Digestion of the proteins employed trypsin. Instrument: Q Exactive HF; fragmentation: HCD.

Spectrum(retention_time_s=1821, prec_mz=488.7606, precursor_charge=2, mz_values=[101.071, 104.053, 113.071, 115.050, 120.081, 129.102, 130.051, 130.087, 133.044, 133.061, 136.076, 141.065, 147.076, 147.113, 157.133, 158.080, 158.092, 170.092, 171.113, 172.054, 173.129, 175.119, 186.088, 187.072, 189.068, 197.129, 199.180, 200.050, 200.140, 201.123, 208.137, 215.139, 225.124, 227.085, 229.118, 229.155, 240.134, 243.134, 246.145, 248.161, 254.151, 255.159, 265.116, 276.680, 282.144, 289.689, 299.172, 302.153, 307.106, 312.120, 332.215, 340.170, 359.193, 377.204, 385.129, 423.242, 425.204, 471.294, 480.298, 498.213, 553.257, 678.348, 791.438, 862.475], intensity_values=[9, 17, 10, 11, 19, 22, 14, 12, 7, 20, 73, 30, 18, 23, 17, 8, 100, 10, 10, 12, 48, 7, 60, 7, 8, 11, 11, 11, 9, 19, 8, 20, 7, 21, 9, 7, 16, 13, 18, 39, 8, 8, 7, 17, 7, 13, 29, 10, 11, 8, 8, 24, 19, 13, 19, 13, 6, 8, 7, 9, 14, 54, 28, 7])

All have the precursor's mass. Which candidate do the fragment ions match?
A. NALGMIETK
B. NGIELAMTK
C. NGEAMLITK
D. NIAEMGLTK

A: NALGMIETK. How many b and y ions does each candidate match? 8 for A, 3 for B, 3 for C and 5 for D.

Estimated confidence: 99%
What each peak is: a2 at 158.092, b2 at 186.088, y6 at 678.348, y2 at 248.161, b3 at 299.172, y7 at 791.438, y1 at 147.113, y1-H2O at 129.102, y3-H2O at 359.193, imm. M at 104.053, y3 at 377.204, y1-NH3 at 130.087, LGM internal at 302.153, b3-NH3 at 282.144, y8 at 862.475